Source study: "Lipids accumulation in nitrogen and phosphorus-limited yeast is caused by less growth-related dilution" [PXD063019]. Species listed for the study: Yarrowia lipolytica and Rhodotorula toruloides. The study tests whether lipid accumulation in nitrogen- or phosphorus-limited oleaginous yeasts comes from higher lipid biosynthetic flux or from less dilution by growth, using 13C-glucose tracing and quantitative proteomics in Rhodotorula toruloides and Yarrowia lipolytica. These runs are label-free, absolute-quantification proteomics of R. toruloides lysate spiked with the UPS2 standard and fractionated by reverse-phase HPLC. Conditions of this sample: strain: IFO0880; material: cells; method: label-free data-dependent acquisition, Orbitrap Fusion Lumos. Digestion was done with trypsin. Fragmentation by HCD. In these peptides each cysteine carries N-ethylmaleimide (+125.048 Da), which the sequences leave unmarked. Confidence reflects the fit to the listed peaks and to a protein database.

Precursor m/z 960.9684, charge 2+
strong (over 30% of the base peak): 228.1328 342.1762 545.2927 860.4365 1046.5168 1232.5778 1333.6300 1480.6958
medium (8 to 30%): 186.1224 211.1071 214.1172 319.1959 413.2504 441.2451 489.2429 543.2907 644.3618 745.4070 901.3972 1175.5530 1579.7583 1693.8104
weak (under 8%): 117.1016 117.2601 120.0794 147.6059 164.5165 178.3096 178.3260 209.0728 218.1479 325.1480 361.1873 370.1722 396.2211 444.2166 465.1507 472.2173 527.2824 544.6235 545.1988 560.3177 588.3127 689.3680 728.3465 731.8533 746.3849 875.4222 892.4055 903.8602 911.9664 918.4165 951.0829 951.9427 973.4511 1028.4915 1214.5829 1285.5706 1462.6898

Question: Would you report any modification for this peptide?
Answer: Yes; deamidation on N10.

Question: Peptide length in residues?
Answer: The peptide has 17 residues.

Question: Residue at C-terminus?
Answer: Lysine, symbol K.

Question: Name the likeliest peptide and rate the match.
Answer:
1. VQNVFTGEWN[Deamidated]TVPETAK 0.99

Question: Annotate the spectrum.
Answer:
120.0794 → imm(F)
186.1224 → internal NV-CO
211.1071 → b2-NH3
214.1172 → internal NV
218.1479 → y2
228.1328 → b2
319.1959 → y3
325.1480 → b3-NH3
342.1762 → b3
361.1873 → internal NVF
413.2504 → a4
441.2451 → b4
489.2429 → internal QNVF
527.2824 → y5-H2O
545.2927 → y5
560.3177 → a5
588.3127 → b5
644.3618 → y6
689.3680 → b6
731.8533 → y13-H2O 2+
745.4070 → y7
746.3849 → b7
860.4365 → y8
875.4222 → b8
1028.4915 → y9-H2O
1046.5168 → y9
1175.5530 → y10
1214.5829 → y11-H2O
1232.5778 → y11
1333.6300 → y12
1462.6898 → y13-H2O
1480.6958 → y13
1579.7583 → y14
1693.8104 → y15

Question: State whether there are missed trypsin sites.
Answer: Zero.

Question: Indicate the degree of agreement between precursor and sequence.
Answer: The mass error is -2.2 ppm, as the calculated m/z is 960.9705.